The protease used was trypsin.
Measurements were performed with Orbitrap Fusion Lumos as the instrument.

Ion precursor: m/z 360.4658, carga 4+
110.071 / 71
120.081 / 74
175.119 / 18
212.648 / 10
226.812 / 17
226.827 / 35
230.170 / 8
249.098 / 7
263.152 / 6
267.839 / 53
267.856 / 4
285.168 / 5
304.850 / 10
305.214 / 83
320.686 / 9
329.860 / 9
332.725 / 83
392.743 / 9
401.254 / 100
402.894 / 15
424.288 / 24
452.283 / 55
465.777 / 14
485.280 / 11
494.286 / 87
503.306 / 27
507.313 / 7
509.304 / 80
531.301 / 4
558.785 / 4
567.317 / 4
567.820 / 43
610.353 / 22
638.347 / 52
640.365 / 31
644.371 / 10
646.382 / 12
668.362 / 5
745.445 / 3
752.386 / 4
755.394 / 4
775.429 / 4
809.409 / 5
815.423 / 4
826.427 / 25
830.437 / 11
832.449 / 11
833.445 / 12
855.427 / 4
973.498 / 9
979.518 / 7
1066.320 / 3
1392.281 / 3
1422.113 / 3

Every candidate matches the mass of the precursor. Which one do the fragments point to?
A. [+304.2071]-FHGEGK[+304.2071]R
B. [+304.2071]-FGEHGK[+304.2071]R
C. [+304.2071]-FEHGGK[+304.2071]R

Answer B: [+304.2071]-FGEHGK[+304.2071]R.

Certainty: secure, 98%
Labelled peaks: 175.119 y1 +R | 332.725 y3++ +GK[+304.2071] | 401.254 y4++ +H | 267.839 y4+++ | 465.777 y5++ +E | 494.286 y6++ +G | 329.860 y6+++ | 452.283 b1 +[+304.2071]-F | 509.304 b2 +G | 638.347 b3 +E | 392.743 y4-NH3++ | 485.280 y6-H2O++ | 424.288 a1 | 610.353 a3 | 110.071 imm. H | 120.081 imm. F | 305.214 whole tag